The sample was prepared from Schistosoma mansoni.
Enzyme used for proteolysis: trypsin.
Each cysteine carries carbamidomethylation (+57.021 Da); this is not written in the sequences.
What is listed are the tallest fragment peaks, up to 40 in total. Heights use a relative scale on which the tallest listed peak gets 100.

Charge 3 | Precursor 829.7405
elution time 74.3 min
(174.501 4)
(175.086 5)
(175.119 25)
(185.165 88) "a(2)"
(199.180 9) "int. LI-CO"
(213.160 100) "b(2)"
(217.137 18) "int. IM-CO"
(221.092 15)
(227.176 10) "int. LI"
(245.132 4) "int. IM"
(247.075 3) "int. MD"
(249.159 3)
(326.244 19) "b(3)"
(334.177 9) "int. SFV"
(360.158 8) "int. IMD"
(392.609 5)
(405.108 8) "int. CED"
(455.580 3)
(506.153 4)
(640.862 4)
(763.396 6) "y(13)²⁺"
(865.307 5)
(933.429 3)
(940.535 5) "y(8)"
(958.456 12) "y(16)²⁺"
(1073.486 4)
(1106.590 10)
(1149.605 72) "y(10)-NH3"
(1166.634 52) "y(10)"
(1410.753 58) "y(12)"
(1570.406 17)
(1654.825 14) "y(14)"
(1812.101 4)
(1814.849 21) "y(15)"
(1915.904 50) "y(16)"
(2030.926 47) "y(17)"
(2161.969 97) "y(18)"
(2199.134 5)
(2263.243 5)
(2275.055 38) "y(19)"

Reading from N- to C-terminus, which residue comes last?
V, that is, valine.

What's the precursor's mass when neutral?
With 1.00728 as the proton mass, (m/z − 1.00728) × 3 = 2486.200 Da.

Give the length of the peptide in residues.
The peptide is 21 residues long.

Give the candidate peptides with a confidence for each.
VLIMDTCEDMIPEYLSFVRGV
Assignment confidence: very high

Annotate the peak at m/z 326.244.
What appears at m/z 326.244 is b(3), namely the first 3 residues (VLI), charge 1+.